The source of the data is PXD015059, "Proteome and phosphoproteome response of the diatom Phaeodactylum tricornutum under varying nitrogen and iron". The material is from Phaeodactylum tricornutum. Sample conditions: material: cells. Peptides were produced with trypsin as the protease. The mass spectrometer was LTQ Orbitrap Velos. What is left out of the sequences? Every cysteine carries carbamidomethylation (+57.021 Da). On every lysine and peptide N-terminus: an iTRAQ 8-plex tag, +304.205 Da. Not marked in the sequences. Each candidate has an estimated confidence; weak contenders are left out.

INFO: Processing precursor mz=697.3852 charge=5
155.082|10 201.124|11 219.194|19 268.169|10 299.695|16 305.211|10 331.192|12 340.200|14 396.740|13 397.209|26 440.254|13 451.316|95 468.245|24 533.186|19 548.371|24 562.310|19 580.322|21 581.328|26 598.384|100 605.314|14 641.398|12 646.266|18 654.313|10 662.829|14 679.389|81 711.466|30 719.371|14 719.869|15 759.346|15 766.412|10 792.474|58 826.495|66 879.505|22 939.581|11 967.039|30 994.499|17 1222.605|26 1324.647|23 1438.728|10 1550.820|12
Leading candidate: STSVISSNEDLLPGIEAINANNLDLFK
Certainty: strong
Mods: only the fixed ones | Precursor mass error: +3.7 ppm | Bond coverage: 11 of 26 | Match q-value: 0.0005 | From protein: Uncharacterized protein (PTTT1_LOCUS38372, A0A8J9TIF8) | Location: 44-70 | Observed mass: 3481.890 Da | Stretches of unproven order: S1-S3, S7-D10, P13-N22
Interpreted peaks:
451.316 y1 +K
598.384 y2 +F
299.695 y2^2
711.466 y3 +L
826.495 y4 +D
939.581 y5 +L
967.039 y15^2
580.322 b3 +STS
679.389 b4 +V
792.474 b5 +I
879.505 b6 +S
1324.647 b10
1550.820 b12 +LL
562.310 b3-18
155.082 internal PG
201.124 internal IS
397.209 internal PGIE
468.245 internal PGIEA
581.328 internal PGIEAI
305.211 intact tag